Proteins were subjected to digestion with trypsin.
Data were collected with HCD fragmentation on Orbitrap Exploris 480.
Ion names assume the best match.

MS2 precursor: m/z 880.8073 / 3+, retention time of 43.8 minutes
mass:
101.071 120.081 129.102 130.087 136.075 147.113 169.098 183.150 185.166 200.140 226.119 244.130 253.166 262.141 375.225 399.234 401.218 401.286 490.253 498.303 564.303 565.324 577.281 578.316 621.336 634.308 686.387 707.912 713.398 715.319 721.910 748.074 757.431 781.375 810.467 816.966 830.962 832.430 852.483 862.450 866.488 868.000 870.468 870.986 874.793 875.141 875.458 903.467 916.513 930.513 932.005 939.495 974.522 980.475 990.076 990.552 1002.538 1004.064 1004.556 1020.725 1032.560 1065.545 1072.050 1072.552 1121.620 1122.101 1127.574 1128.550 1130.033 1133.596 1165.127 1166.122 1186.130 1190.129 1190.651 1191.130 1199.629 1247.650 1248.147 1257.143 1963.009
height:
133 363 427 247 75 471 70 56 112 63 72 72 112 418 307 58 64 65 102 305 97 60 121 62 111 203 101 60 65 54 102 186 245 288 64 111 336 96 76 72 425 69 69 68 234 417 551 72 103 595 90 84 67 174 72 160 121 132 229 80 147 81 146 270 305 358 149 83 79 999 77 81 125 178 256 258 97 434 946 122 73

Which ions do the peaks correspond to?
{"147.113": "y1", "262.141": "y2", "375.225": "y3", "490.253": "y4", "577.281": "y5", "634.308": "y6", "781.375": "y7", "980.475": "y9", "1072.050": "y19(2+)", "498.303": "b4", "565.324": "b9(2+)", "686.387": "b11(2+)", "721.910": "b12(2+)", "757.431": "b13(2+)", "830.962": "b14(2+)", "866.488": "b15(2+)", "930.513": "b16(2+)", "1004.064": "b17(2+)", "1032.560": "b18(2+)", "1133.596": "b20(2+)", "1190.129": "b21(2+)", "1247.650": "b22(2+)", "129.102": "y1-18", "130.087": "y1-17", "244.130": "y2-18", "253.166": "b2-17", "621.336": "b10-17(2+)", "713.398": "b12-17(2+)", "874.793": "parent-18(3+)", "399.234": "int(REL)", "101.071": "imm Q", "120.081": "imm F", "136.075": "imm Y", "1004.556": "b17(2+) M+1", "1072.552": "y19(2+) M+1", "1248.147": "b22(2+) M+1"}

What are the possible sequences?
- LRLDLAQYRELAAFAQFGSDLDK, probability 0.90

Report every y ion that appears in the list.
y1, y2, y3, y4, y5, y6, y7, y9 and y19.